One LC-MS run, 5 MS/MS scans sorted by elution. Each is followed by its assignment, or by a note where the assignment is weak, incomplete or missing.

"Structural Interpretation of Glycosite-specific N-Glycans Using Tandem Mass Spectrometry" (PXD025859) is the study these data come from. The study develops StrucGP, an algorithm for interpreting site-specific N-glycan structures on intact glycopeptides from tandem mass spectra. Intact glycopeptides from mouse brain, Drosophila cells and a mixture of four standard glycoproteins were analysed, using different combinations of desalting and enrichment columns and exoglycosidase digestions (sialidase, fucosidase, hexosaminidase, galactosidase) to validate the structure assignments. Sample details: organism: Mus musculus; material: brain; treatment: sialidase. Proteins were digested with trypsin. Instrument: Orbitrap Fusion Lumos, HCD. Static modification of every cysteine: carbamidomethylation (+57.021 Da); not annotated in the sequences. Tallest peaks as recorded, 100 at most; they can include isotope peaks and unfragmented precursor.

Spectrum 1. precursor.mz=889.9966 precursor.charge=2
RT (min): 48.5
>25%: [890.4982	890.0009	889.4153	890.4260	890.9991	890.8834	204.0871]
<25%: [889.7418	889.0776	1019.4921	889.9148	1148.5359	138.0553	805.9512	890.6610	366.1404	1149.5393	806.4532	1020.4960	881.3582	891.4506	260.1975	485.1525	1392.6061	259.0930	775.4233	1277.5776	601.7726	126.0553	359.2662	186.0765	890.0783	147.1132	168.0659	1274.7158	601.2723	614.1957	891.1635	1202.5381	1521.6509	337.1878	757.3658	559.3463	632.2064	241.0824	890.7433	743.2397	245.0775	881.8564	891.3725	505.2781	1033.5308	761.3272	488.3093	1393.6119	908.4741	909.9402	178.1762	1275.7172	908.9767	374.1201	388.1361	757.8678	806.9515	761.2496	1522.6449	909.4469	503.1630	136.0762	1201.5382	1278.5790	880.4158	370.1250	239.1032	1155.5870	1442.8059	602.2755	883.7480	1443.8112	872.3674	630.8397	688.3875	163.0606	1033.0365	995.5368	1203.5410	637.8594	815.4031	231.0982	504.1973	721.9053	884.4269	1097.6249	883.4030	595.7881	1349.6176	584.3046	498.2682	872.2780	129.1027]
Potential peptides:
1. PAPAPAPPAPAAPAPGTLSK | 75%
Ion assignments:
890.50: prec++ iso1
890.00: prec++
805.95: y18++
806.45: y18++ iso1
147.11: y1
1274.72: y14
337.19: b4
505.28: b6
1275.72: y14 iso1
806.95: y18++ iso2
1442.81: y16
1443.81: y16 iso1
637.86: y14++
721.91: y16++
129.10: y1-H2O

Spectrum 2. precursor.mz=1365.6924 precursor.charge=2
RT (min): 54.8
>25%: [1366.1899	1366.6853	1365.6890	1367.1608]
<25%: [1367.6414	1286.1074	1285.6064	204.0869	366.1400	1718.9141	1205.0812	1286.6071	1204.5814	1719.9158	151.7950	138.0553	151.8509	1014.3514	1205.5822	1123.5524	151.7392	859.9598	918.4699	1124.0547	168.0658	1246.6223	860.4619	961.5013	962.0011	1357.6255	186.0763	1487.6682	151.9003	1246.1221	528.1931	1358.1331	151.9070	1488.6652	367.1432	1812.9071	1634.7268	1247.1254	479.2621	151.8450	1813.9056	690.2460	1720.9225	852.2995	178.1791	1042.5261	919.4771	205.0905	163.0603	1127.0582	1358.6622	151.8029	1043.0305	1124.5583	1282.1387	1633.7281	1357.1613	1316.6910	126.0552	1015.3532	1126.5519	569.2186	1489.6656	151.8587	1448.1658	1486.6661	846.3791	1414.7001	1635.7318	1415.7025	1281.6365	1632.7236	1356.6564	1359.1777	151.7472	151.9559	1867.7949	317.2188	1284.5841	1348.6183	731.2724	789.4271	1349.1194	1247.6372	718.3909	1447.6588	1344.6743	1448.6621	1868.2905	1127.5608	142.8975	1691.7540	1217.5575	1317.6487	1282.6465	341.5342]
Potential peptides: unassigned

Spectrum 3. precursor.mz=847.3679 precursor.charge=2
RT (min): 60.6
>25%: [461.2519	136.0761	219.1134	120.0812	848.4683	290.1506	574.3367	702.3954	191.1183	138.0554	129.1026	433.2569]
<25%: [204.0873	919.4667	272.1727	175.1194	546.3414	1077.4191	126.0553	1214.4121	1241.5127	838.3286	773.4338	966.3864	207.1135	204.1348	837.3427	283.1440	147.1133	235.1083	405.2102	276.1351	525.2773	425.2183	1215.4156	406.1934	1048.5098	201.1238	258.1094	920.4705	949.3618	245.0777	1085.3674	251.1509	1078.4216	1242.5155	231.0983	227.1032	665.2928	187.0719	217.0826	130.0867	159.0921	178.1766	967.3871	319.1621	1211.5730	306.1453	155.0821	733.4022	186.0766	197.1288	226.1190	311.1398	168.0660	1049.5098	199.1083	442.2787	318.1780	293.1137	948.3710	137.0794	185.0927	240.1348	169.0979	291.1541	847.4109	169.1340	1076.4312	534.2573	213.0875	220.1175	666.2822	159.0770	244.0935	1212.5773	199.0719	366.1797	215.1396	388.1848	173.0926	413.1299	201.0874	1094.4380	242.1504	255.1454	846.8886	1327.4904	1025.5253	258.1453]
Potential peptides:
1. FAAYFQQ(+0.98)GDMESNGK | 70%
2. FAAYFQQGDMESN(+0.98)GK | 20%
Ion assignments (best match):
136.08: immonium Y
219.11: b2
120.08: immonium F
290.15: b3
191.12: a2
129.10: y1-H2O
1077.42: y10-NH3
1241.51: y11
966.39: y9
204.13: y2
837.34: y8
147.11: y1
405.21: y4
949.36: y9-NH3
1078.42: y10-NH3 iso1
1242.52: y11 iso1
665.29: y6
130.09: y1-NH3
967.39: y9 iso1
306.15: internal-AAY
318.18: y3
948.37: y9-H2O
137.08: immonium Y iso1
291.15: b3 iso1
1076.43: y10-H2O
534.26: y5
220.12: b2 iso1
388.18: y4-NH3
1094.44: y10

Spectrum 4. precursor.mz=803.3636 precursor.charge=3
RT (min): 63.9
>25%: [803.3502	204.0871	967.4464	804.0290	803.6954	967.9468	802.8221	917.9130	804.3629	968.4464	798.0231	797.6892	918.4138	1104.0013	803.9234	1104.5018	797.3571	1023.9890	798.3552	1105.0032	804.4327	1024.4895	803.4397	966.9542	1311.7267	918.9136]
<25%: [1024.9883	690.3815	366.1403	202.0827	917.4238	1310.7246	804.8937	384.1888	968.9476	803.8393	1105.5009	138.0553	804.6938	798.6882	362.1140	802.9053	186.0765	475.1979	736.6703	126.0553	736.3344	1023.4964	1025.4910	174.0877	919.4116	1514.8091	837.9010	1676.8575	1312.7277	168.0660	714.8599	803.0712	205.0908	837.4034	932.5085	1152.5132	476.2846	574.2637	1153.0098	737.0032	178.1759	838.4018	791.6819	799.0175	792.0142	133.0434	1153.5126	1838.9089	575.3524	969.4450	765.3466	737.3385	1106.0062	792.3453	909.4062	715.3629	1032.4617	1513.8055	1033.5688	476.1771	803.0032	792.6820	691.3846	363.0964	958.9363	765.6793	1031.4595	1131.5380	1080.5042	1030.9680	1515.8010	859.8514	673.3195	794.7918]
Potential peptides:
1. NSCIVCN(+0.98)MGHSNTEIDVTSLR | 95%
Monoisotopic mass: 2407.0566 Da; Share of listed intensity explained: 47%; Backbone bonds with an ion: 10 of 20; Order not fixed by the main ion series: C6-M8, G9-T13, E14-I15, T18-R21
Ion assignments:
967.45: y17++
967.95: y17++ iso1
917.91: y16++
968.45: y17++ iso2
798.02: prec-H2O+++ iso2
797.69: prec-H2O+++ iso1
918.41: y16++ iso1
1104.00: y19++
1104.50: y19++ iso1
797.36: prec-H2O+++
1023.99: y18++
798.36: prec-H2O+++ iso3
1105.00: y19++ iso2
1024.49: y18++ iso1
918.91: y16++ iso2
1024.99: y18++ iso2
690.38: y6
202.08: b2
968.95: y17++ iso3
1105.50: y19++ iso3
362.11: b3
475.20: b4
736.67: y19+++ iso1
736.33: y19+++
1025.49: y18++ iso3
174.09: a2
919.41: y16++ iso3
714.86: y13++
932.51: y8
476.28: y4
574.26: b5
737.00: y19+++ iso2
133.04: immonium C(cam)
575.35: y5
765.35: y20+++
737.34: y19+++ iso3
715.36: y13++ iso1
691.38: y6 iso1
958.94: y17-NH3++
765.68: y20+++ iso1
859.85: b15++
794.79: b14-NH3++

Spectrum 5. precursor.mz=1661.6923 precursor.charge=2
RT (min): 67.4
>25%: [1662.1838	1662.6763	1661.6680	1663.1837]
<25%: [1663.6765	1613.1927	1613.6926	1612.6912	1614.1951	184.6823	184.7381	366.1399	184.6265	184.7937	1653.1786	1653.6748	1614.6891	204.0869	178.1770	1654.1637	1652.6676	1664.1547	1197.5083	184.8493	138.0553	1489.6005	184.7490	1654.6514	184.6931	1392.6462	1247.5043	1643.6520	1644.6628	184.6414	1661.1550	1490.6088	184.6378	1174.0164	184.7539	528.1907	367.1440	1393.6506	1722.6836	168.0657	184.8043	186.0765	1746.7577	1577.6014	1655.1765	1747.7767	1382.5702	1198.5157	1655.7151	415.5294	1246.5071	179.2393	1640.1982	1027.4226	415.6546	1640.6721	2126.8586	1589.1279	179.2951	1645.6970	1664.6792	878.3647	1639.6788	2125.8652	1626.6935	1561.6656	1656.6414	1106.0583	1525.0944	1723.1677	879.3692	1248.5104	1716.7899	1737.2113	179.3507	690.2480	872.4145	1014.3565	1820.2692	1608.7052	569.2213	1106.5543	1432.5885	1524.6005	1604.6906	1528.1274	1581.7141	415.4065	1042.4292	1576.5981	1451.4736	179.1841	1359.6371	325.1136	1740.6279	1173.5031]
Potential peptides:
1. AELEEMEEVHPS(+79.97)DEEEEETKAESFYQK | 25%
Ion assignments:
1613.19: prec-H3PO4++ iso1
1613.69: prec-H3PO4++ iso2
1612.69: prec-H3PO4++
1614.20: prec-H3PO4++ iso3
1653.18: prec-H2O++ iso1
1653.67: prec-H2O++ iso2
1654.16: prec-H2O++ iso3
1652.67: prec-H2O++
1197.51: b10
1746.76: y14
1198.52: b10 iso1
2126.86: y17 iso1
2125.87: y17
1561.67: y25++
1525.09: b25++ iso1
872.41: y7
1524.60: b25++
1042.43: b9-H2O
1576.60: b13
1359.64: y11